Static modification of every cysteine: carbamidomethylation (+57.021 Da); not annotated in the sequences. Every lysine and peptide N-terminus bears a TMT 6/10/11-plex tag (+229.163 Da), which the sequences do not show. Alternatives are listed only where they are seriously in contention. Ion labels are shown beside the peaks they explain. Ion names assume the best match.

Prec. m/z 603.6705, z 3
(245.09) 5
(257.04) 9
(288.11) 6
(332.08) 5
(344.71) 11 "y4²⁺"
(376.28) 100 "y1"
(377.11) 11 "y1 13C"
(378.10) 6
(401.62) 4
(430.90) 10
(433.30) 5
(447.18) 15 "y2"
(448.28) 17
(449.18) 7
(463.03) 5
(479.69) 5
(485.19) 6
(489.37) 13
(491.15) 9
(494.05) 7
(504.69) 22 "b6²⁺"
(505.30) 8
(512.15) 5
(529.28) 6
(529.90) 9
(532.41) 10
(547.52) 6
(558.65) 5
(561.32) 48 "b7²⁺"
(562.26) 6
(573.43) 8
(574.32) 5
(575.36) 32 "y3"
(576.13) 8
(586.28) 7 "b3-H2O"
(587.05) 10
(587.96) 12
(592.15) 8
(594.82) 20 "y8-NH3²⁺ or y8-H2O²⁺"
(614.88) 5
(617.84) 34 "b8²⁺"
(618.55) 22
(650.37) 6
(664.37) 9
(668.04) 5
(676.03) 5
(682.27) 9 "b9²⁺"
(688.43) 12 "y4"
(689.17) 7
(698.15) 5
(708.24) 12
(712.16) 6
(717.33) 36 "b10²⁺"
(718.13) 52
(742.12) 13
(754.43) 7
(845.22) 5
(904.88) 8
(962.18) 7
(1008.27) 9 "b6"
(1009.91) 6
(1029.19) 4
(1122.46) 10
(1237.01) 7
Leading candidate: ENMEQFIIQAK (prob. 99%)
PTMs: only the fixed ones; Precursor error: -0.6 ppm; Matched intensity: 46%; Cleavages seen: 5 of 10; Taxon: Homo sapiens; Precursor neutral mass: 1807.990 Da; Order not shown by the fragments: E1-F6

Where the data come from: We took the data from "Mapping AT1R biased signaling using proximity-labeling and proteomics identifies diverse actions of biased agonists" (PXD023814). Sample source (organism): Homo sapiens. Sample details: material: cells (streptavidin-enriched proximity-labeled proteins); genotype: doxycycline-inducible AT1R-APEX overexpression; extract: biotin-streptavidin enrichment; method: TMT multiplexed labeling, Orbitrap. Cleavage enzyme: trypsin. Fragmentation = CID. Fragment masses are of low resolution, good to about 0.5 m/z.